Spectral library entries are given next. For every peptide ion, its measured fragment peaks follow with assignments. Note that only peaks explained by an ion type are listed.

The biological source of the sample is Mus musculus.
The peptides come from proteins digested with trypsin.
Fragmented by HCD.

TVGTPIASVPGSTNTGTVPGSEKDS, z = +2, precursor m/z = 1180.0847
mz=173.128 | height=6 | ion=a2; mz=183.149 | height=6 | ion=int(PI-CO); mz=201.123 | height=7 | ion=b2;
mz=211.144 | height=4 | ion=int(PI); mz=258.144 | height=4 | ion=b3; mz=282.180 | height=12 | ion=int(PIA);
mz=341.179 | height=4 | ion=b4-H2O; mz=349.172 | height=3 | ion=y3; mz=359.192 | height=5 | ion=b4;
mz=369.212 | height=7 | ion=int(GTPI); mz=371.156 | height=2 | ion=int(PGSE); mz=438.233 | height=2 | ion=b5-H2O;
mz=468.281 | height=5 | ion=int(PIASV); mz=499.247 | height=6 | ion=int(PGSEK); mz=551.317 | height=9 | ion=b6-H2O;
mz=569.328 | height=4 | ion=b6; mz=614.275 | height=3 | ion=int(PGSEKD); mz=622.354 | height=8 | ion=b7-H2O;
mz=640.363 | height=3 | ion=b7; mz=701.307 | height=3 | ion=y7-H2O; mz=709.385 | height=7 | ion=b8-H2O;
mz=719.318 | height=68 | ion=y7; mz=727.393 | height=2 | ion=b8; mz=767.351 | height=3 | ion=y16^2;
mz=808.455 | height=13 | ion=b9-H2O; mz=818.387 | height=7 | ion=y8; mz=826.464 | height=5 | ion=b9;
mz=976.456 | height=5 | ion=y10; mz=1000.994 | height=3 | ion=y21^2; mz=1077.501 | height=3 | ion=y11;
mz=1171.555 | height=3 | ion=p-NH3^2; mz=1191.553 | height=3 | ion=y12; mz=1282.655 | height=3 | ion=b14;
mz=1292.598 | height=3 | ion=y13; mz=1379.619 | height=2 | ion=y14; mz=1436.657 | height=3 | ion=y15;
mz=1515.691 | height=7 | ion=y16-H2O; mz=1533.703 | height=100 | ion=y16; mz=1622.822 | height=3 | ion=b18-H2O;
mz=1632.765 | height=7 | ion=y17; mz=1719.802 | height=12 | ion=y18; mz=1790.843 | height=10 | ion=y19;
mz=2000.980 | height=8 | ion=y21
Probability correct: 0.99

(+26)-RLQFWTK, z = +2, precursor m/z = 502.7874
mz=74.061 | height=19 | ion=T immonium; mz=84.081 | height=64 | ion=K-NH3 immonium; mz=86.097 | height=39 | ion=L/I immonium;
mz=101.071 | height=7 | ion=Q immonium; mz=120.081 | height=28 | ion=F immonium; mz=129.102 | height=91 | ion=y1-H2O;
mz=130.086 | height=67 | ion=y1-NH3; mz=147.113 | height=100 | ion=y1; mz=159.091 | height=95 | ion=W immonium;
mz=183.124 | height=11 | ion=b1; mz=230.150 | height=26 | ion=y2-H2O; mz=248.160 | height=81 | ion=y2;
mz=407.241 | height=9 | ion=b3-NH3; mz=424.266 | height=35 | ion=b3; mz=434.239 | height=12 | ion=y3;
mz=493.779 | height=10 | ion=p-H2O^2; mz=494.278 | height=16 | ion=p-NH3^2; mz=543.341 | height=28 | ion=a4;
mz=571.335 | height=73 | ion=b4; mz=581.307 | height=6 | ion=y4; mz=757.414 | height=36 | ion=b5;
mz=830.466 | height=17 | ion=a6; mz=840.449 | height=7 | ion=b6-H2O; mz=858.462 | height=20 | ion=b6
Probability correct: 0.85